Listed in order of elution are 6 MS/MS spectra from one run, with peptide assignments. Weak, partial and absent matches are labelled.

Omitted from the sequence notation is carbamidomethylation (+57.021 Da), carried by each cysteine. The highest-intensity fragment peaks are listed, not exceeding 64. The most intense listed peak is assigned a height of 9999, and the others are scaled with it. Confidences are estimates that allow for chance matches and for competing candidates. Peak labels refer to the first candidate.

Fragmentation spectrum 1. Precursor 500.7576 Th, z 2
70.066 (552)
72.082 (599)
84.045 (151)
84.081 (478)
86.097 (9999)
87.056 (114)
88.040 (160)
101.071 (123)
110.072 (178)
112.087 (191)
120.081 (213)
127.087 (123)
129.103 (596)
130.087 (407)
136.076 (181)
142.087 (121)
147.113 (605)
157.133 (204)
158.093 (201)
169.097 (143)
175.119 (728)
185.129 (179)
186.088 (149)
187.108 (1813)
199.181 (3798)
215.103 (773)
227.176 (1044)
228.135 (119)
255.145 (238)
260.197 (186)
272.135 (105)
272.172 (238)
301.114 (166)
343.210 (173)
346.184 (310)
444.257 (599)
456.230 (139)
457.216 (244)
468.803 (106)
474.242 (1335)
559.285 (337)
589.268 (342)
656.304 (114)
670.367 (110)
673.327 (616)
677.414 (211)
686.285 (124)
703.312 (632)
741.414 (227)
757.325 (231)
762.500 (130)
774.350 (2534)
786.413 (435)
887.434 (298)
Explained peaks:
immonium Q-NH3 84.045
immonium L/I 86.097
immonium N 87.056
immonium D 88.040
immonium Q 101.071
immonium R-NH3 112.087
internal-LA-CO 157.133
y1-NH3 158.093
y1 175.119
internal-LA 185.129
internal-AN 186.088
a2 199.181
b2 227.176
y2-NH3 272.135
internal-AND 301.114
y3 346.184
y4-H2O 456.230
y4-NH3 457.216
y4 474.242
y5 589.268
y6-NH3 686.285
y6 703.312
y7-NH3 757.325
y7 774.350
y8 887.434
Best hit: ILANDQGNR
Confidence: 0.45
Alternatives: IIANDQGNR [0.45]

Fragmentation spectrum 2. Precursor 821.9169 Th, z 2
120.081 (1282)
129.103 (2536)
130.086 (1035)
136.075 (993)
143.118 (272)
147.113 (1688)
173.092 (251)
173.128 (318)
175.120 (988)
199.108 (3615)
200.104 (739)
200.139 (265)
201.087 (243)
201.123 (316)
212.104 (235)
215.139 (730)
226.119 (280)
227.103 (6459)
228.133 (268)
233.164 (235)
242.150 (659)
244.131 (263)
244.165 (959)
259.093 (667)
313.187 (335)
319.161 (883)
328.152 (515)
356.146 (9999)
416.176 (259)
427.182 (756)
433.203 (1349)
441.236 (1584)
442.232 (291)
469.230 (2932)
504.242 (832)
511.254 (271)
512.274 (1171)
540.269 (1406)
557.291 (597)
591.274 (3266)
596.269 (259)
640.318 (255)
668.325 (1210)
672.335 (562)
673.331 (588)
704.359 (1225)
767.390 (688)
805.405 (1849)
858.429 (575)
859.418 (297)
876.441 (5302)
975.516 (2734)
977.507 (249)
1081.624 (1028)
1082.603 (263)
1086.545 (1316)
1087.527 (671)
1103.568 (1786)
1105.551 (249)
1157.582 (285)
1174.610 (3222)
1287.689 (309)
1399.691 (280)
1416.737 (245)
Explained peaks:
y1-H2O 129.103
y1-NH3 130.086
y1 147.113
internal-AT 173.092
internal-IS-CO 173.128
a2 199.108
internal-AQ 200.104
internal-QV-CO 200.139
internal-IS 201.123
internal-TI 215.139
b2 227.103
internal-QV 228.133
y2-H2O 244.131
internal-EE 259.093
internal-IAQ 313.187
y3 319.161
a3 328.152
b3 356.146
y4-NH3 416.176
y4 433.203
a4 441.236
internal-EIAQ 442.232
b4 469.230
y5 504.242
a5 512.274
b5 540.269
y6 591.274
b6 668.325
y7 704.359
b7 767.390
y8 805.405
y9-H2O 858.429
y9-NH3 859.418
y9 876.441
y10 975.516
y11-NH3 1086.545
y11 1103.568
y12-NH3 1157.582
y12 1174.610
y13 1287.689
y14-NH3 1399.691
y14 1416.737
Best hit: PEEIAQVATISANGDK
Confidence: 0.99
Formula: C69H115N19O27; Source protein: 60 kDa heat shock protein, mitochondrial (HSPD1, P10809); Residues: 165-180

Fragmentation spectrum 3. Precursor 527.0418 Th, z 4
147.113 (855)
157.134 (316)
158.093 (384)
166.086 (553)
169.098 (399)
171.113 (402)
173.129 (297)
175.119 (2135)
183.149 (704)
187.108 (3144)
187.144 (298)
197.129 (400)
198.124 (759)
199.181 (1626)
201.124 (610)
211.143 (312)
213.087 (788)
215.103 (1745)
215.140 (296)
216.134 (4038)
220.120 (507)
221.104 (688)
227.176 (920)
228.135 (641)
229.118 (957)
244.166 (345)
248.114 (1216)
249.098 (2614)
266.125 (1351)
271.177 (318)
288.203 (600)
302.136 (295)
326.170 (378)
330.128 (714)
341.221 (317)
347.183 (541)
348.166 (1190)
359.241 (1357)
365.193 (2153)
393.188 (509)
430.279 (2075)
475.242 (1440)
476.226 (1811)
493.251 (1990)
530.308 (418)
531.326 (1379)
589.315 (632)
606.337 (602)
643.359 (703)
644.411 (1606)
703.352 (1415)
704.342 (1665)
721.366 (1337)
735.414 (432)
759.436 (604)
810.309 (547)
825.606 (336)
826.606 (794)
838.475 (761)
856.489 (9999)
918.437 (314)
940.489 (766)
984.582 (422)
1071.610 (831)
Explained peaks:
y1-NH3 158.093
internal-VS-H2O 169.098
y1 175.119
internal-VS 187.108
internal-LT-CO 187.144
internal-LT-H2O 197.129
internal-SK-H2O 198.124
internal-ID-CO 201.124
internal-PD 213.087
internal-DV 215.103
internal-LT 215.140
internal-SK 216.134
internal-VQ 228.135
internal-ID 229.118
b2-H2O 248.114
b2-NH3 249.098
b2 266.125
y2-NH3 271.177
y2 288.203
internal-DVS 302.136
internal-PDL 326.170
internal-DVD 330.128
internal-VQI 341.221
b3-H2O 347.183
b3-NH3 348.166
y3 359.241
b3 365.193
y4 430.279
b4-H2O 475.242
b4-NH3 476.226
b4 493.251
y5 531.326
b5-NH3 589.315
b5 606.337
y12++ 643.359
y6 644.411
b6-H2O 703.352
b6-NH3 704.342
b6 721.366
y7 759.436
y8-H2O 838.475
y8 856.489
b8-NH3 918.437
y9 984.582
y10 1071.610
Best hit: QHVQIDVDVSKPDLTAALR
Confidence: 0.99
Formula: C91H153N27O30; Source protein: Vimentin (VIM, P08670); Residues: 252-270

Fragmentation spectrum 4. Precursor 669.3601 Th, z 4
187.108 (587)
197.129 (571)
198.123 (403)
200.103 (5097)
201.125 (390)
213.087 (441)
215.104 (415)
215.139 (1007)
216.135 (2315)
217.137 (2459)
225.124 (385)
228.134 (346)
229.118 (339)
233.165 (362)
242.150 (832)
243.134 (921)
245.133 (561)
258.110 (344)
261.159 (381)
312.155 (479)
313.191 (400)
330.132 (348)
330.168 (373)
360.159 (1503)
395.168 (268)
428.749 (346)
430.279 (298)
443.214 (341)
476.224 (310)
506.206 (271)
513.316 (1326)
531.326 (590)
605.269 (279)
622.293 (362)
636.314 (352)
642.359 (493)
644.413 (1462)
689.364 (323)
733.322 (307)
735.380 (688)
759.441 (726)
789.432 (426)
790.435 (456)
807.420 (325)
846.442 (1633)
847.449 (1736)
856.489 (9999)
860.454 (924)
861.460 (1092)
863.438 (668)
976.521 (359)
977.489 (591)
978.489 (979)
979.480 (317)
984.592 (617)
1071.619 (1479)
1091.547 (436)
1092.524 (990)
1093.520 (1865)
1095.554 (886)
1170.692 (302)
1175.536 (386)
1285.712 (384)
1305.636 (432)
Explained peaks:
internal-VS 187.108
internal-LT-H2O 197.129
internal-SK-H2O 198.123
b2 200.103
internal-ID-CO 201.125
internal-PD 213.087
internal-DV 215.104
internal-LT 215.139
internal-SK 216.135
internal-VQ 228.134
internal-ID 229.118
internal-QI 242.150
internal-QE 258.110
internal-DLT-H2O 312.155
b3 313.191
internal-DVD 330.132
internal-DLT 330.168
internal-EQH 395.168
y8++ 428.749
y4 430.279
internal-IDVD 443.214
y5-H2O 513.316
y5 531.326
y6 644.413
y7 759.441
y8 856.489
y9 984.592
y10 1071.619
y11 1170.692
y12 1285.712
Best hit: AQIQEQHVQIDVDVSKPDLTAALR
Confidence: 0.90
Formula: C115H192N34O39; Source protein: Vimentin (VIM, P08670); Residues: 247-270

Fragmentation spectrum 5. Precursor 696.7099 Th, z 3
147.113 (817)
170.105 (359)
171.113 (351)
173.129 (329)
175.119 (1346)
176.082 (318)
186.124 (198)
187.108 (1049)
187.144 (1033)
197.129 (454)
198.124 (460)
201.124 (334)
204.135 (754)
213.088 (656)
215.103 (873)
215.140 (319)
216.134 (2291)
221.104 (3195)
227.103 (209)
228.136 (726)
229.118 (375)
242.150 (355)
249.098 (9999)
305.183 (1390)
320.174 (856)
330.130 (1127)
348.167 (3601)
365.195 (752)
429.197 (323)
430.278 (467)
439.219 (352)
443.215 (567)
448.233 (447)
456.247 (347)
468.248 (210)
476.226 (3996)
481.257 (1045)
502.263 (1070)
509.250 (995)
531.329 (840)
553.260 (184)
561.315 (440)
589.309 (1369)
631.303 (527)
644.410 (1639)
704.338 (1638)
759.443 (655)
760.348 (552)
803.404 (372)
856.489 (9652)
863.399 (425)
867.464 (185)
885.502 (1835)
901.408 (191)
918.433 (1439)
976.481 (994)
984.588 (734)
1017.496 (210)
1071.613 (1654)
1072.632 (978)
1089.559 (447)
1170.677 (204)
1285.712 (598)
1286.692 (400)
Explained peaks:
y1 175.119
internal-VS 187.108
internal-LT-CO 187.144
internal-LT-H2O 197.129
internal-SK-H2O 198.124
internal-ID-CO 201.124
internal-PD 213.088
internal-DV 215.103
internal-LT 215.140
internal-SK 216.134
a2 221.104
internal-VQ 228.136
internal-ID 229.118
internal-QI 242.150
b2 249.098
a3 320.174
internal-DVD 330.130
b3 348.167
internal-HVQ 365.195
internal-DVDV 429.197
y4 430.278
internal-IDVD 443.215
a4 448.233
internal-VQID 456.247
b4 476.226
b9++ 509.250
y5 531.329
a5 561.315
b5 589.309
y6 644.410
b6 704.338
y7 759.443
b7 803.404
y8 856.489
b8-NH3 901.408
b8 918.433
y9 984.588
b9 1017.496
y10 1071.613
y11 1170.677
y12 1285.712
Best hit: [-17.0265]-QHVQIDVDVSKPDLTAALR
Confidence: 0.99
Formula: C91H150N26O30; Source protein: Vimentin (VIM, P08670); Residues: 252-270

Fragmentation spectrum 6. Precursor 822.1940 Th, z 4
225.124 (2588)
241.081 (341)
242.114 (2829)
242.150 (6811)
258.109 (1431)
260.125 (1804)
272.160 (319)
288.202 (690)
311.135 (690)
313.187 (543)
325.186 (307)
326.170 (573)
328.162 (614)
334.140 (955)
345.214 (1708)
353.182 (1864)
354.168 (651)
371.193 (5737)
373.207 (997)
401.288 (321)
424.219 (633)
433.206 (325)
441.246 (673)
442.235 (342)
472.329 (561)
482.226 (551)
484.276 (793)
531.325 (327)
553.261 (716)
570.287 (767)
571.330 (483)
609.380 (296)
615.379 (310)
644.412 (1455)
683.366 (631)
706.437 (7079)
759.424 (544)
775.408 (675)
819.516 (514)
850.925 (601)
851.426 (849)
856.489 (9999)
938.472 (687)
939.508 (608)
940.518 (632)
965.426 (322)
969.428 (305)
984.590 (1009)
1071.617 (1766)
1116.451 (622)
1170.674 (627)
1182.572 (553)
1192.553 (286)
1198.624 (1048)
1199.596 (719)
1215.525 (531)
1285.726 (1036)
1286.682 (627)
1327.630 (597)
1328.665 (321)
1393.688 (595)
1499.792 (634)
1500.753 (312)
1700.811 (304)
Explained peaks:
b2-NH3 225.124
b2 242.150
internal-QE 258.109
y2 288.202
internal-LQA 313.187
internal-PDL 326.170
internal-QAQ 328.162
b3-H2O 353.182
b3-NH3 354.168
b3 371.193
internal-LQAQ 441.246
b4 484.276
y5 531.325
y6 644.412
b6 683.366
y7 759.424
y8 856.489
y9 984.590
y10 1071.617
y11 1170.674
y12 1285.726
y14 1499.792
Best hit: IQELQAQIQEQHVQIDVDVSKPDLTAALR
Confidence: 0.99
Formula: C142H237N41O48; Source protein: Vimentin (VIM, P08670); Residues: 242-270

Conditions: The sample was taken from Homo sapiens. Conditions of this sample: material: cell line; strain: HEYA8. Ion dissociation was performed by HCD.